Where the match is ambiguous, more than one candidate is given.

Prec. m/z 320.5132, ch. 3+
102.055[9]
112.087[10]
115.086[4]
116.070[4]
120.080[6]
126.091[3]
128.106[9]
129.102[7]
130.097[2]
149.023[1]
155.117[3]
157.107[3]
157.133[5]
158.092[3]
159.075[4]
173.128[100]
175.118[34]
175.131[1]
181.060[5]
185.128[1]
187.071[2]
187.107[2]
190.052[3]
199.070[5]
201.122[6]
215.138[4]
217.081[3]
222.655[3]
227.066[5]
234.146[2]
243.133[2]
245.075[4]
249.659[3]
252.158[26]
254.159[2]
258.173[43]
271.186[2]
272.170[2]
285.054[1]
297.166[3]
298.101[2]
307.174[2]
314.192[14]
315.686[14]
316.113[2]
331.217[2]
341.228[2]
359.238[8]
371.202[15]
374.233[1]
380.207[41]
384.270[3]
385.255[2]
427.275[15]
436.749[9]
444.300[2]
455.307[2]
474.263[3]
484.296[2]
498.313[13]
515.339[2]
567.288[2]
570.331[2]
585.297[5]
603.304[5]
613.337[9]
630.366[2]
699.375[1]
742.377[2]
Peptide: SLEDALRR
P(correct): 99%
Lower-ranked matches: n/a
Explained intensity: 75%
Backbone bonds with an ion: 7 of 7
Source protein: Small ribosomal subunit protein bS21 (rpsU, P21478)
Location: 11-18
Observed mass: 958.518 Da
Specificity: one end was not made by the enzyme
Residues the ladder does not order: none
Peaks accounted for:
102.055,immonium E
112.087,immonium R-NH3
157.107,y1-H2O
157.133,AL-CO internal
158.092,y1-NH3
159.075,DA-CO internal
173.128,a2
175.118,y1
185.128,AL internal
187.071,DA internal
201.122,b2
215.138,LE-CO internal
217.081,ED-CO internal
222.655,y3²⁺
227.066,ED-H2O internal
243.133,LE internal
245.075,ED internal
249.659,y4-NH3²⁺
258.173,y4²⁺
298.101,EDA-H2O internal
307.174,y5-NH3²⁺
314.192,y2-NH3
315.686,y5²⁺
316.113,EDA internal
331.217,y2
341.228,ALR internal
371.202,y6-H2O²⁺
380.207,y6²⁺
427.275,y3-NH3
436.749,y7²⁺
444.300,y3
498.313,y4-NH3
515.339,y4
613.337,y5-NH3
630.366,y5
742.377,y6-NH3

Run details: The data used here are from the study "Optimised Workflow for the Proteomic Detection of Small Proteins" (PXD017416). Sample from Bacillus subtilis subsp. subtilis str. 168. Sample conditions: strain: 168 trp+; material: cells (intracellular proteins); extract: Lys-C digest; method: Q Exactive, HCD. Fragmented by HCD.